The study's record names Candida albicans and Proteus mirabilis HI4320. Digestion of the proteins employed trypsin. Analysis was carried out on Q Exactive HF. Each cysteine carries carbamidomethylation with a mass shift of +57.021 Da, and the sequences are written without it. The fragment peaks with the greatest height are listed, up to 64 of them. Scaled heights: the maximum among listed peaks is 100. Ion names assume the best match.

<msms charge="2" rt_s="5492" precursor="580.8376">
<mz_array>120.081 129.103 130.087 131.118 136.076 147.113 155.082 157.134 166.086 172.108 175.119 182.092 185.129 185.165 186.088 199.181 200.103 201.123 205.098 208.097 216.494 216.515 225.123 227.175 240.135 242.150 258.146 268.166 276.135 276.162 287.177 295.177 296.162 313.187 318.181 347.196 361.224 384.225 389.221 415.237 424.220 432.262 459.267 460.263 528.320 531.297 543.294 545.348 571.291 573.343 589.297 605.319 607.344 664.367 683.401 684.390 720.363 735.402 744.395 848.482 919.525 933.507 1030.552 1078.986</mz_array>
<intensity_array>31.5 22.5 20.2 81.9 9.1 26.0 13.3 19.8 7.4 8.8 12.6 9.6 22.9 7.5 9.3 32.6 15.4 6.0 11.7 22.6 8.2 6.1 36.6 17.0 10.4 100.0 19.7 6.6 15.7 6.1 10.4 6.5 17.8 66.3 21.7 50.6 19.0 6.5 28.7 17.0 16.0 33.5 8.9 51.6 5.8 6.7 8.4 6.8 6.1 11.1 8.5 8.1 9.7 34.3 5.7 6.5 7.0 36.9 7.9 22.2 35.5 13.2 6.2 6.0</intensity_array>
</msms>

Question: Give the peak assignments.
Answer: immonium F (120.081), y1-H2O (129.103), y1-NH3 (130.087), y1 (147.113), internal-AL-CO (157.134), internal-QA-CO (172.108), internal-AL (185.129), internal-QA (200.103), internal-GF (205.098), b2-NH3 (225.123), b2 (242.150), y2-H2O (258.146), internal-AGF (276.135), b3-H2O (295.177), b3-NH3 (296.162), b3 (313.187), internal-GFI (318.181), y3 (347.196), internal-QALA (384.225), internal-LAGF (389.221), y9++ (460.263), y5 (607.344), y6 (664.367), y7 (735.402), y8 (848.482), y9 (919.525), y10-NH3 (1030.552)

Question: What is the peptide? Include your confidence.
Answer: IQALAGFIAEK
Probability correct: 0.99
Not ruled out: none

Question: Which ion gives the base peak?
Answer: The identity of the m/z 242.150 peak is b2: the first 2 residues (IQ), charge 1+.